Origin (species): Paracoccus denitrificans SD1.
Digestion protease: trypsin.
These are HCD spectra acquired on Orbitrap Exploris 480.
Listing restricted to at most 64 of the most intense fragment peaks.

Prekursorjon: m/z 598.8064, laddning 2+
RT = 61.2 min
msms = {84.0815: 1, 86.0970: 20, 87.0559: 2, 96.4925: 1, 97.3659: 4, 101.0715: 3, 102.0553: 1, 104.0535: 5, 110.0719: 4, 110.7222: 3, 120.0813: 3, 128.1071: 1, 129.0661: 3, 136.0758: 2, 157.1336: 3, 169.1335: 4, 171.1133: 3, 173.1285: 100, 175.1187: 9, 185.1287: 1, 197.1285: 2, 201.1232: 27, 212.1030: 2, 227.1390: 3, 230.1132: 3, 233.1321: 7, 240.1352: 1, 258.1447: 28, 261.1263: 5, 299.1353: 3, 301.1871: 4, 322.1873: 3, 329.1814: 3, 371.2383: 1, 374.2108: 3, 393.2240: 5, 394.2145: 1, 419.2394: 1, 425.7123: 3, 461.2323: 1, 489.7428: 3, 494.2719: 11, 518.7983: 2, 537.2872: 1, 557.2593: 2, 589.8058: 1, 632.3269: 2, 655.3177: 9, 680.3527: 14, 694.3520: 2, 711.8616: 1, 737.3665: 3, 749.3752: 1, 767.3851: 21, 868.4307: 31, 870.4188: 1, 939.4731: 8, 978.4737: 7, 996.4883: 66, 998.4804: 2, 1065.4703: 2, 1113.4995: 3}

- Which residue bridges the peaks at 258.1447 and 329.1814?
  A gap of 71.0367 fits alanine (A), residue mass 71.0371.

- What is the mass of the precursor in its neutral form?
  With 1.00728 as the proton mass, (m/z − 1.00728) × 2 = 1195.598 Da.

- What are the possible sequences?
  SLGATSWTAFR
Match confidence: 99%

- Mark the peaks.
  imm. L/I = 86.0970, int GA-CO = 101.0715, imm. F = 120.0813, int GA = 129.0661, int LG = 171.1133, a2 = 173.1285, y1 = 175.1187, b2 = 201.1232, int GAT-H2O = 212.1030, int GAT = 230.1132, b3-H2O = 240.1352, b3 = 258.1447, a4 = 301.1871, y2 = 322.1873, b4 = 329.1814, y3 = 393.2240, y7-H2O^2 = 425.7123, y8-H2O^2 = 461.2323, y9-H2O^2 = 489.7428, y4 = 494.2719, precursor-H2O^2 = 589.8058, y5 = 680.3527, y6-H2O = 749.3752, y6 = 767.3851, y7 = 868.4307, y8 = 939.4731, y9-H2O = 978.4737, y9 = 996.4883
Likely interfering peptide: M[+15.9949]IILPVDQGFEHGPAR (3+), giving b2 = 261.1263, b3 = 374.2108, y5 = 537.2872, y8 = 870.4188, y9 = 998.4804, y10 = 1113.4995